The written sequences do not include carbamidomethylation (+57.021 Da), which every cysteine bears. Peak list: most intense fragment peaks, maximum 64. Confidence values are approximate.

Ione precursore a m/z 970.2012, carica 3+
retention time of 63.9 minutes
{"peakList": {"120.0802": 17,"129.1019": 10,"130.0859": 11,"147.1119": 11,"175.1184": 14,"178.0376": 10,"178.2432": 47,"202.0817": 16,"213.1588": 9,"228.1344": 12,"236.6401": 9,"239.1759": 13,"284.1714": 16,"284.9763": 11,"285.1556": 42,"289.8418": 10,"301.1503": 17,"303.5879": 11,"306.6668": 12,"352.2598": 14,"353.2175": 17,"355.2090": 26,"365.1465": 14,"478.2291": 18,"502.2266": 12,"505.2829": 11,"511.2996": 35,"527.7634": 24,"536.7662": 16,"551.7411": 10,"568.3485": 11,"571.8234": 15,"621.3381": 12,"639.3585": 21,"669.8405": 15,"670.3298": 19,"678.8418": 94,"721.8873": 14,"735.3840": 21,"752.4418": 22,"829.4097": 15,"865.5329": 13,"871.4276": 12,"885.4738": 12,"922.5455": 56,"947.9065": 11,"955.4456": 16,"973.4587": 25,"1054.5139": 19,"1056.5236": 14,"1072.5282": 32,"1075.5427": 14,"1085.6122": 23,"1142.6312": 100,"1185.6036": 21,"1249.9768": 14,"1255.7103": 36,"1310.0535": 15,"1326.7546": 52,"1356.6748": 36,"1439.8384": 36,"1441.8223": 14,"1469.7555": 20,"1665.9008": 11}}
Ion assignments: 129.1019 = y1-H2O, 130.0859 = y1-NH3, 147.1119 = y1, 202.0817 = b2, 213.1588 = VI internal, 228.1344 = IN internal, 284.1714 = y2, 285.1556 = ING internal, 301.1503 = b3, 355.2090 = y3, 478.2291 = b10-H2O²⁺, 511.2996 = y5, 527.7634 = b11-H2O²⁺, 536.7662 = b11²⁺, 571.8234 = y11²⁺, 639.3585 = y6, 669.8405 = b14-H2O²⁺, 670.3298 = b14-NH3²⁺, 678.8418 = b14²⁺, 735.3840 = b15²⁺, 752.4418 = y7, 829.4097 = b8, 865.5329 = y8, 922.5455 = y9, 955.4456 = b10-H2O, 973.4587 = b10, 1054.5139 = b11-H2O, 1072.5282 = b11, 1085.6122 = y10, 1142.6312 = y11, 1185.6036 = b12, 1255.7103 = y12, 1326.7546 = y13, 1356.6748 = b14, 1439.8384 = y14, 1469.7555 = b15
Candidates, best first:
* NSVGKDVEGSVINGIIALGYGLLQGVAHK - 99%
Chemical formula: C129H214N36O40; Calculated mass: 2907.5818 Da; Error: -0.0 ppm; Share of listed intensity explained: 72%; Neutral mass: 2907.582 Da

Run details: Species of origin: Prevotella intermedia ATCC 25611 = DSM 20706. Experimental condition: strain: ATCC 25611; medium: brain-heart infusion and tryptic soy broth with hemin, vitamin K and cysteine; time: 24 h growth. Protease used: trypsin. Acquisition instrument: Orbitrap Fusion Lumos.